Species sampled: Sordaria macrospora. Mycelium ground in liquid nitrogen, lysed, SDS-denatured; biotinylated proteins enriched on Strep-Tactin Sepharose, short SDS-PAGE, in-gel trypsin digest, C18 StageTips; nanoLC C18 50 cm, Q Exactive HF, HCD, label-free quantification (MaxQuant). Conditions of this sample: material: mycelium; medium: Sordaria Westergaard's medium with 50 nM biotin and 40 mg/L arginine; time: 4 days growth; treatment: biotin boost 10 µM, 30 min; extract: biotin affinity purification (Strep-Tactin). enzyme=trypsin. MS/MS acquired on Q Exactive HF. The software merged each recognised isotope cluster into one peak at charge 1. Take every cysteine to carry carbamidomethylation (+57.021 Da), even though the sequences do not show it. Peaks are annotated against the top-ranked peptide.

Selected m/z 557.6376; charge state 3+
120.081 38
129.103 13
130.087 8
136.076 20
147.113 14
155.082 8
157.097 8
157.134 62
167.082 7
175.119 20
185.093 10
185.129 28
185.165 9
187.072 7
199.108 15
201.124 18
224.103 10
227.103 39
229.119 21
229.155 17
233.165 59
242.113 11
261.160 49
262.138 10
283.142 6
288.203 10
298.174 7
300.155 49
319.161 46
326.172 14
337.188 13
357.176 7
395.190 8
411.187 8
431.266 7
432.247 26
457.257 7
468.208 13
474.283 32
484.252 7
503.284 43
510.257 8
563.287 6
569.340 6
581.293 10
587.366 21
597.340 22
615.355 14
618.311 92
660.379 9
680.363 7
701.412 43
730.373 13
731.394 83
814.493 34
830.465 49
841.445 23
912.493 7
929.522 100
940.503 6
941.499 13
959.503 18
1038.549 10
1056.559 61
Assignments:
147.113 y1
262.138 y2
319.161 y3
432.247 y4
503.284 y5
618.311 y6
731.394 y7
830.465 y8
959.503 y9
1056.559 y10
261.160 b2
431.266 b4
615.355 b6
841.445 b8
129.103 y1-H2O
130.087 y1-NH3
941.499 y9-H2O
1038.549 y10-H2O
563.287 y11-H2O^2
597.340 b6-H2O
233.165 a2
155.082 int. GP
157.097 int. PS-CO
157.134 int. AL-CO
167.082 int. PS-H2O
185.093 int. PS
185.129 int. AL
187.072 int. DA
199.108 int. PE-CO
201.124 int. EV-CO
224.103 int. GPS-H2O
227.103 int. PE
229.119 int. EV
242.113 int. GPS
300.155 int. IDA
326.172 int. PEV
357.176 int. DALG
411.187 int. PSPE
510.257 int. PSPEV
120.081 imm. F
Call: IFIGPSPEVIDALGDK
Confidence in the match: secure
Molecular formula: C77H123N17O24; Monoisotopic mass: 1669.8927 Da; Neutral mass: 1669.891 Da